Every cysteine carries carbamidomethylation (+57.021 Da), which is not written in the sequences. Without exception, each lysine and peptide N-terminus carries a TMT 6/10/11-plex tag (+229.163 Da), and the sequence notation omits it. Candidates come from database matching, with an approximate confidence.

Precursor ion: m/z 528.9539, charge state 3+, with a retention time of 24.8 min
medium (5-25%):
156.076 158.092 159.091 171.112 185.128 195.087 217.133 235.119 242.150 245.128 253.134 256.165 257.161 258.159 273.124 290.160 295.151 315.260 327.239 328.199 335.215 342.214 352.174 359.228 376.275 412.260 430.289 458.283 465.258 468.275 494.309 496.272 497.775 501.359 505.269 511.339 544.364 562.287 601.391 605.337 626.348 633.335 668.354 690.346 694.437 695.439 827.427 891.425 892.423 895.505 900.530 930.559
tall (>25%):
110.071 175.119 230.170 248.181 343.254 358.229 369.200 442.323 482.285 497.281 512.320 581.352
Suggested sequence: QM[+15.9949]GQSNLVLGHR, probability 99%
PTMs: oxidation on M2; Formula: C63[13C]4H114N21[15N]O20S; Calculated monoisotopic mass: 1583.8405 Da; Backbone bonds with an ion: 9 of 11; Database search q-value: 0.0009; Peptide ends: one end was not made by the enzyme; Order taken from the database: S5-N6, G10-H11
Assignments: 175.119 y1 +R, 369.200 y3 +GH, 482.285 y4 +L, 581.352 y5 +V, 694.437 y6 +L, 895.505 y8 +SN, 358.229 b1 +Q, 505.269 b2 +M[+15.9949], 562.287 b3 +G, 690.346 b4 +Q, 891.425 b6 +SN, 158.092 y1-NH3, 295.151 y2-NH3, 352.174 y3-NH3, 465.258 y4-NH3, 626.348 b4-CH4SO, 827.427 b6-CH4SO, 110.071 immonium H, 230.170 tag ion, 892.423 b6 isotope

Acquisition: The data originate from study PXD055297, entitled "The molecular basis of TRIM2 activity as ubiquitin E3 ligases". Species in the dataset: Homo sapiens and Mus musculus. The sample: method: TMT isobaric labelling, high pH reversed-phase fractionation, nanoLC-MS/MS DDA; fraction: fraction 11. For digestion, trypsin was used. Method used for fragmentation: HCD.